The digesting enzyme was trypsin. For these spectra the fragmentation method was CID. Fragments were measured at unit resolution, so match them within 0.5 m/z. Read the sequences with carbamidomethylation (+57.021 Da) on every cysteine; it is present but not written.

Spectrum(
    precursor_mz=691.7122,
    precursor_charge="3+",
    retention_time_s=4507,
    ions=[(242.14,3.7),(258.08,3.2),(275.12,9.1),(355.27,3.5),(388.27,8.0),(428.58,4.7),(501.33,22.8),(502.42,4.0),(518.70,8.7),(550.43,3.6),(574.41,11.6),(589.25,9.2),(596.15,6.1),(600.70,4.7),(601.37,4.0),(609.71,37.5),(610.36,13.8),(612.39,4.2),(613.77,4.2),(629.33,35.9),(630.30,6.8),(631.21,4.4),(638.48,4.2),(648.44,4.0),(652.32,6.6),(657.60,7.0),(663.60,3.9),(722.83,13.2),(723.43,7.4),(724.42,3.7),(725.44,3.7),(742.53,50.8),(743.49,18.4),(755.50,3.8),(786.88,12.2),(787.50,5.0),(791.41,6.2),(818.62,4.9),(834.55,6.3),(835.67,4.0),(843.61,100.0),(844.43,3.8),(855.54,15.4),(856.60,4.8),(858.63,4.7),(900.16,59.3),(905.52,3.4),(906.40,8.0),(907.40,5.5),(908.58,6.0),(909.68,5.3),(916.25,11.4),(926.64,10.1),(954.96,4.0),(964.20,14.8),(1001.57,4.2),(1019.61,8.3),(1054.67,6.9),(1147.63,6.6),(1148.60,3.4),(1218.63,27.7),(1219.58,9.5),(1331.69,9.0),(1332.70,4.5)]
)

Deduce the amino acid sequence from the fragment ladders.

The precursor at m/z 691.7122 with charge 3+ has a neutral mass of 2072.115 Da.

y ladder from the C-terminus, baseline water + proton = 19.018:
y2 275.12: +256.10 = a mass that would fit K/Q + K/Q
y3 388.27: +113.15 = L/I
y4 501.33: +113.06 = L/I
y5 629.33: +128.00 = K/Q
y6 742.53: +113.20 = L/I
y7 855.54: +113.01 = L/I
y8 926.64: +71.10 = A
y9 1054.67: +128.03 = K/Q
MH+ minus the last y ion: 1018.45 = a gap that this step does not resolve

b ions: N-terminus first, starting mass one proton (1.007):
b 589.25: +588.24 = a gap that this step does not resolve
b 791.41: +202.16 = perhaps A + M, or D + S, or T + T (order unknown)
b 906.40: +114.99 = D
b 1019.61: +113.21 = L/I
b 1147.63: +128.02 = K/Q
b 1218.63: +71.00 = A
b 1331.69: +113.06 = L/I

Sequence with mass gaps: [588.24 Da][202.16 Da]DL(K/Q)ALL(K/Q)LL[256.10 Da]. L is written for L/I.

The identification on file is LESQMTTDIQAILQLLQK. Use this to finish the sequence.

LESQM weighs 588.258, for the gap of 588.24.
TT weighs 202.095, for the gap of 202.16.
QK weighs 256.154, for the gap of 256.10.
The peptide's calculated mass is 2072.119 Da.

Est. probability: 0.99
Interpreted peaks:
275.12  y2
388.27  y3
501.33  y4
502.42  y4 M+1
574.41  b10++
589.25  b5
609.71  b11++
612.39  y5-NH3
629.33  y5
630.30  y5 M+1
722.83  b13++
742.53  y6
743.49  y6 M+1
786.88  b14++
791.41  b7
834.55  b15-H2O++
843.61  b15++
855.54  y7
856.60  y7 M+1
900.16  b16++
906.40  b8
907.40  b8 M+1
908.58  y8-H2O
916.25  y16++
926.64  y8
964.20  b17++
1019.61  b9
1054.67  y9
1147.63  b10
1148.60  b10 M+1
1218.63  b11
1219.58  b11 M+1
1331.69  b12
1332.70  b12 M+1